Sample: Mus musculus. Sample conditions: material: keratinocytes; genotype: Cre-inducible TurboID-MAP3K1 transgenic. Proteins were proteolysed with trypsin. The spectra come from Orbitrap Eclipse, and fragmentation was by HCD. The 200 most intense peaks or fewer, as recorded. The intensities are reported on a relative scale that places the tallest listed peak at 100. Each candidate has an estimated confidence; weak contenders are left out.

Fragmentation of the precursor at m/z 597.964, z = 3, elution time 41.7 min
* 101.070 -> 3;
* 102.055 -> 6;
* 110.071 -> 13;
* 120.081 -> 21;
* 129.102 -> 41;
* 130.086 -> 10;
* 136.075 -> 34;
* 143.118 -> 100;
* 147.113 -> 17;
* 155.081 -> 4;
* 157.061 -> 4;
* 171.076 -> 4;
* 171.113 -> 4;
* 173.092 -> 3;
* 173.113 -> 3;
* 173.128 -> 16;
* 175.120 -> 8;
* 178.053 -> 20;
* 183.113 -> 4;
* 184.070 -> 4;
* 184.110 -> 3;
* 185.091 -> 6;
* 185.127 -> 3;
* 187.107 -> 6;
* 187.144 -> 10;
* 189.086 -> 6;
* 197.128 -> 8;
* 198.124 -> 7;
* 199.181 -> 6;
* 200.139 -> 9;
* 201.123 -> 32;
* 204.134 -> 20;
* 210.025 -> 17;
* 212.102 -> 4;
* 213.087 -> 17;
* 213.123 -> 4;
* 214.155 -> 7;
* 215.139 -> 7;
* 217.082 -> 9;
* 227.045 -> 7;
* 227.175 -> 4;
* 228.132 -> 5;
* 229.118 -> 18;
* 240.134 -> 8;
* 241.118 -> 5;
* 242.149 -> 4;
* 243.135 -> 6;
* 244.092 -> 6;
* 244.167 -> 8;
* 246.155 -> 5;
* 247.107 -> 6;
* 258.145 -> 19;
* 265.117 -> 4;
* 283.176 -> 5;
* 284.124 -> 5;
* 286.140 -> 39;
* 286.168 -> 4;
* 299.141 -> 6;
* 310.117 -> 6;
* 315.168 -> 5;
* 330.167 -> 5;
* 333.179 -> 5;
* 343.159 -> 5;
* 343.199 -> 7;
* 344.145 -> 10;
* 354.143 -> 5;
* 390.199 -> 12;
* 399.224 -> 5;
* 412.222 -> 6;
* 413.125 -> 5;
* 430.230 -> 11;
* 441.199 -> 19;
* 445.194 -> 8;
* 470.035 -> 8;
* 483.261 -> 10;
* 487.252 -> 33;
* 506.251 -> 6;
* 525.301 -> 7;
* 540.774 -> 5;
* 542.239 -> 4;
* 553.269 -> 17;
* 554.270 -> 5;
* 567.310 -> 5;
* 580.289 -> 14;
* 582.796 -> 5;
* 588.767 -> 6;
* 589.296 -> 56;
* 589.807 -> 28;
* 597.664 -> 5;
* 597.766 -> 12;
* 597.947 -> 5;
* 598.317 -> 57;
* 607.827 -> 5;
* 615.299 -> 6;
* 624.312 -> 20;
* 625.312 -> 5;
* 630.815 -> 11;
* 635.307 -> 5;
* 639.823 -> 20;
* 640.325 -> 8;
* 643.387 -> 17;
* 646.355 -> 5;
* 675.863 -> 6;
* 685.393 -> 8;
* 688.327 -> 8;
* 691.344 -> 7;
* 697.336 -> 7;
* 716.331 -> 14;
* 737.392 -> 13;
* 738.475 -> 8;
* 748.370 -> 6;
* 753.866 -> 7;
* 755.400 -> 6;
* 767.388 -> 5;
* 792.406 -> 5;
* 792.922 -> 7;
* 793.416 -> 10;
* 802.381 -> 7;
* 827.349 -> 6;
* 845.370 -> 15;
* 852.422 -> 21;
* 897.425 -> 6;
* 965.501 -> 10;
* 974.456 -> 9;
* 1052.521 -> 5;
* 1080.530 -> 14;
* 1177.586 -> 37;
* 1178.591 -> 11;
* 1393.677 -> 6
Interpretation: [+57.0215]-LDIDTPDIDIHGPEGK (confidence 50%); alternatively LD[+57.0215]IDTPDIDIHGPEGK (confidence 25%); alternatively something unlisted (confidence 25%)
Observed mass: 1790.870 Da
Matched peaks for the first candidate: 147.113 y1, 204.134 y2, 333.179 y3, 430.230 y4, 487.252 y5, 624.312 y6, 737.392 y7, 852.422 y8, 965.501 y9, 483.261 y9++, 1080.530 y10, 540.774 y10++, 1177.586 y11, 589.296 y11++, 639.823 y12++, 1393.677 y13, 697.336 y13++, 753.866 y14++, 171.113 b1, 286.140 b2, 399.224 b3, 615.299 b5, 129.102 y1-H2O, 130.086 y1-NH3, 187.107 y2-NH3, 315.168 y3-H2O, 412.222 y4-H2O, 580.289 y11-H2O++, 630.815 y12-H2O++, 688.327 y13-H2O++, 802.381 y15-H2O++, 143.118 a1, 258.145 a2, 155.081 int(GP), 185.091 int(PD-CO), 189.086 int(DT-CO), 201.123 int(DI-CO), 213.087 int(PD), 217.082 int(DT), 229.118 int(DI), 284.124 int(GPE), 330.167 int(IDT), 344.145 int(DID), 441.199 int(PDID), 445.194 int(DIDT), 691.344 int(PDIDIH), 102.055 Imm-E, 110.071 Imm-H, 625.312 y6 isotope, 640.325 y12++ isotope, 1178.591 y11 isotope